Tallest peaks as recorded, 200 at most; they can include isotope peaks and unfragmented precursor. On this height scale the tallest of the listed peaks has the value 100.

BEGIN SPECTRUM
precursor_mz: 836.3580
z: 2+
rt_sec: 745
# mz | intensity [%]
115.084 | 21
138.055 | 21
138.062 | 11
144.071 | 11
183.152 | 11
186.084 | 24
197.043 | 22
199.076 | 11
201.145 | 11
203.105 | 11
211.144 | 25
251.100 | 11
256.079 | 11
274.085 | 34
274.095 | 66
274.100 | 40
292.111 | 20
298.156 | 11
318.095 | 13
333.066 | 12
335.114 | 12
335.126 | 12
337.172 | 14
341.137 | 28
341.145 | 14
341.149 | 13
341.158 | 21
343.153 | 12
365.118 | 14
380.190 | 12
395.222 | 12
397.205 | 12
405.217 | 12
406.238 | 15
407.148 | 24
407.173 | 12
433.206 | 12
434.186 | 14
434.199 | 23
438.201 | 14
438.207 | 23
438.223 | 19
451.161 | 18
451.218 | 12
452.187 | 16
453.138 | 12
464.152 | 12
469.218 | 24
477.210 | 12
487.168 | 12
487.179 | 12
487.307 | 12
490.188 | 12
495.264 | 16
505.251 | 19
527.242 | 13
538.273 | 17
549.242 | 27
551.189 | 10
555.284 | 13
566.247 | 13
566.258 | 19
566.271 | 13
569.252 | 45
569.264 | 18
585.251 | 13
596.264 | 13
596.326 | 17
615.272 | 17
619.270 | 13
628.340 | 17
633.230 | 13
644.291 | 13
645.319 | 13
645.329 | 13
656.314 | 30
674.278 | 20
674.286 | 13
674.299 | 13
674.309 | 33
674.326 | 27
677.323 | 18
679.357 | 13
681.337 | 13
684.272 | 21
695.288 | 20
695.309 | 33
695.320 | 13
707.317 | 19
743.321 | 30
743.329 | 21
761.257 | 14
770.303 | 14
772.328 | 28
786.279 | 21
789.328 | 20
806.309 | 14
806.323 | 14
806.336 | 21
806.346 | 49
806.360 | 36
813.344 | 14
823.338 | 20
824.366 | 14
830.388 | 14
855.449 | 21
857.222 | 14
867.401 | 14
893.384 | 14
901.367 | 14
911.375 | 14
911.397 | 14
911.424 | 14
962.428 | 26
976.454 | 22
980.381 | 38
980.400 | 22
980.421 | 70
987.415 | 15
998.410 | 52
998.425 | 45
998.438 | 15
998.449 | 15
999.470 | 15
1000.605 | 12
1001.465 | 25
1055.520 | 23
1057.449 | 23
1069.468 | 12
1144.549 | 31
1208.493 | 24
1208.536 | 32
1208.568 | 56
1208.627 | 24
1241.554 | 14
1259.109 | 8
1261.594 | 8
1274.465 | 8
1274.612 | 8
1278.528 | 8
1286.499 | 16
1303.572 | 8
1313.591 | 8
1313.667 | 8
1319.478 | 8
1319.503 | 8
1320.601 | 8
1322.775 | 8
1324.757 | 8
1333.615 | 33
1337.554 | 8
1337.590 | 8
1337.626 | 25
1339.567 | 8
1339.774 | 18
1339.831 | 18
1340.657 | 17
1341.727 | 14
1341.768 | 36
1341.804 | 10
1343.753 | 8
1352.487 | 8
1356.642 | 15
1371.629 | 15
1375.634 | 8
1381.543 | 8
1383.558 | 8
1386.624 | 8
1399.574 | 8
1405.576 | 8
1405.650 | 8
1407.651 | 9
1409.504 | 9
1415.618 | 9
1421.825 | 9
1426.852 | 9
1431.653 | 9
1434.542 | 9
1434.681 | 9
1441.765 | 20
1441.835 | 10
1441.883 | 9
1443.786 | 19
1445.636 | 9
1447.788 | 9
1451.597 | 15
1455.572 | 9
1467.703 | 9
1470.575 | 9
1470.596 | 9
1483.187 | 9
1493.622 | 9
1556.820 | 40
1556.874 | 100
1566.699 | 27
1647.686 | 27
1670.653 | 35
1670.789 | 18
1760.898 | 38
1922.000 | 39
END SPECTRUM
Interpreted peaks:
335.126	y3 +NDS
464.152	y4 +E
674.309	y6 +PI
1445.636	y13
695.309	b6
824.366	b7 +E
911.375	b8 +S
998.410	b9 +S
1208.536	b11 +PI
1337.626	b12 +E
1451.597	b13 +N
1566.699	b14 +D
318.095	y3-NH3
656.314	y6-H2O
743.321	y7-H2O
830.388	y8-H2O
434.199	b4-H2O
549.242	b5-H2O
677.323	b6-H2O
806.336	b7-H2O
893.384	b8-H2O
980.400	b9-H2O
1320.601	b12-NH3
Peptide: EPPQDQESSPIENDS - very strong
Molecular formula: C67H102N18O32
Calculated mass: 1670.6908 Da
Precursor error: +6.4 ppm
Explained intensity: 14%
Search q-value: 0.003
Protein: B-lymphocyte antigen CD20 (MS4A1, P11836)
Precursor neutral mass: 1670.701 Da

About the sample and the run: The sample is from Homo sapiens. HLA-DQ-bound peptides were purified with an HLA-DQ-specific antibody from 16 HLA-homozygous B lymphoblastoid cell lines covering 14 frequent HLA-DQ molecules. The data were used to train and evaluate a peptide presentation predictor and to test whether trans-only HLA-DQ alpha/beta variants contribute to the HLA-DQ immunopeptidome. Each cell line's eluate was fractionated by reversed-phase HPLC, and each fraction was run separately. Sample details: run type: fraction series; strain: IHW09075; material: HLA-homozygous B lymphoblastoid cells; medium: RPMI with 15% fetal bovine serum and sodium pyruvate; extract: HLA-DQ-bound peptides (SPVL3 antibody affinity eluate); fraction: RP-HPLC fraction 16. Protease digestion: not performed. For these measurements the instrument was TripleTOF 5600.